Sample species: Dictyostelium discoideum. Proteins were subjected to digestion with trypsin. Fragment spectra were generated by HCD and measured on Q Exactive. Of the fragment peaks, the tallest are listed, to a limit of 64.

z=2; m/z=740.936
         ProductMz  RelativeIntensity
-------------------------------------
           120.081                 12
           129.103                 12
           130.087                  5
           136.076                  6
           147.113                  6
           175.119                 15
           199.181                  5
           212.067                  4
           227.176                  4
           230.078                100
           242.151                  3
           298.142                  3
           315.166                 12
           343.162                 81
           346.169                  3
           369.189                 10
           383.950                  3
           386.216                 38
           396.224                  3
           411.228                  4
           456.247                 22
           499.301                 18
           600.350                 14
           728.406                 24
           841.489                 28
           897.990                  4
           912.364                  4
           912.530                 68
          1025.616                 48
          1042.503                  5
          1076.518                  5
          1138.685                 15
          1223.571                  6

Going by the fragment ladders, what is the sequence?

The neutral mass of the precursor (m/z 740.936, 2+) is 1479.857 Da.

Reading from the C-terminal end, the y series starts at water plus a proton (19.018):
y1 175.119: +156.101 = R
y3 386.216: +211.097 = tentatively N + P, order unknown
y4 499.301: +113.085 = L/I
y5 600.350: +101.049 = T
y6 728.406: +128.056 = Q
y7 841.489: +113.083 = L/I
y8 912.530: +71.041 = A
y9 1025.616: +113.086 = L/I
From the end of the y ladder to the whole peptide (MH+): 455.25 = a gap, not read here

With a proton (1.007) as the starting point, the b ladder from the N-terminus reads:
b2 230.078: +229.071 = tentatively D + N, order unknown
b3 343.162: +113.084 = L/I
b4 456.247: +113.085 = L/I

Putting the steps together: <229.071>LLLALQTL<211.097>R. This is not a full sequence. L stands for leucine or isoleucine, which have the same mass.

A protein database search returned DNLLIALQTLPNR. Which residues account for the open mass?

229.071: DN, 229.070 by calculation
211.097: PN, 211.096 by calculation
Peptide mass: 1479.841 Da (calculated).

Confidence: 99%
Assignments: 175.12 [y1], 199.18 [int LL-28], 212.07 [b2-18], 227.18 [int LL], 230.08 [b2], 242.15 [int LQ], 315.17 [a3], 343.16 [b3], 369.19 [y3-17], 386.22 [y3], 456.25 [b4], 499.30 [y4], 600.35 [y5], 728.41 [y6], 841.49 [y7], 912.53 [y8], 1025.62 [y9]